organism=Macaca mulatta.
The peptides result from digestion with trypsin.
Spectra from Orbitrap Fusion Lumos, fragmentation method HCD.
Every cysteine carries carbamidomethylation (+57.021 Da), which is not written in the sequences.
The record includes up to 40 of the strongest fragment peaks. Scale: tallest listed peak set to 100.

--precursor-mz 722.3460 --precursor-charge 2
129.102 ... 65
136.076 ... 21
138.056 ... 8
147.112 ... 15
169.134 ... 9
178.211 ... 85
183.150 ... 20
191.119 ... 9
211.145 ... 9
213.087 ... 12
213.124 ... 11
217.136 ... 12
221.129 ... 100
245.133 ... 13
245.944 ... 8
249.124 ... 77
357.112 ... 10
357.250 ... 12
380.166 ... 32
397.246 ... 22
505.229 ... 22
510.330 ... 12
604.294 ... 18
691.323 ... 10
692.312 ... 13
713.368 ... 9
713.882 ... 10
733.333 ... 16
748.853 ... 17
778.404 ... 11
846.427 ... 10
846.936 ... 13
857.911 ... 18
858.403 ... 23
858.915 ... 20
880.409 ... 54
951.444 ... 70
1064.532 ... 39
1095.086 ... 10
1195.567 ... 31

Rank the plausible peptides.
TFMLAFEVNDEK
Confidence: high
Not ruled out: none in contention

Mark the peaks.
147.112: y1
505.229: y4
604.294: y5
733.333: y6
880.409: y7
951.444: y8
1064.532: y9
1195.567: y10
249.124: b2
380.166: b3
129.102: y1-18
221.129: a2
217.136: internal-ML-28
245.133: internal-ML

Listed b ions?
b2 and b3.

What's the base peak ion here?
m/z 221.129 is assigned as a2, that is, the first 2 residues (TF), charge 1+, minus CO.

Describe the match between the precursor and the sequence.
+1.6 ppm, based on a calculated m/z of 722.3449.